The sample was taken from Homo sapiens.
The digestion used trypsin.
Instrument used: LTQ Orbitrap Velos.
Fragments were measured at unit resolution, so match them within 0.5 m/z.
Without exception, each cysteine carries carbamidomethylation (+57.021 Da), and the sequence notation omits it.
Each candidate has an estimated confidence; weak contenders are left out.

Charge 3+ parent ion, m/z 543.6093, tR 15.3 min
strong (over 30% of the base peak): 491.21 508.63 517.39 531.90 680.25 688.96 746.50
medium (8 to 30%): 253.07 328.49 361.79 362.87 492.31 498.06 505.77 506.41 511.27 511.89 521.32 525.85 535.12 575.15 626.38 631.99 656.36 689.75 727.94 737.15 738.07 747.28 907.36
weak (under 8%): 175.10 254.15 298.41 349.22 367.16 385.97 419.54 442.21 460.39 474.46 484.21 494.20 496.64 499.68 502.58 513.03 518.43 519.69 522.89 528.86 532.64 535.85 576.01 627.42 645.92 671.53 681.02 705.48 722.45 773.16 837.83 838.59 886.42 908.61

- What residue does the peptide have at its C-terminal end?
  R (arginine).

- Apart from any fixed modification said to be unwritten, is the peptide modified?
  The answer is no.

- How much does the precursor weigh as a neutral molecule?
  1627.806 Da, calculated as (m/z − 1.00728) × 3.

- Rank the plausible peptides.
  HDNIKPSDEVYRR 99%

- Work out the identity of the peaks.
  y1 175.10
y3 494.20
y5 722.45
y5^2 361.79
y8^2 511.27
y10^2 631.99
y11^2 688.96
y12^2 746.50
y12^3 498.06
b2 253.07
b3 367.16
b8 907.36
b12^2 727.94
b3-H2O 349.22
y9^2 or y4-H2O 575.15

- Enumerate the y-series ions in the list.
  y1, y3, y5, y8, y10, y11 and y12.

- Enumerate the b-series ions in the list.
  b2, b3, b8 and b12.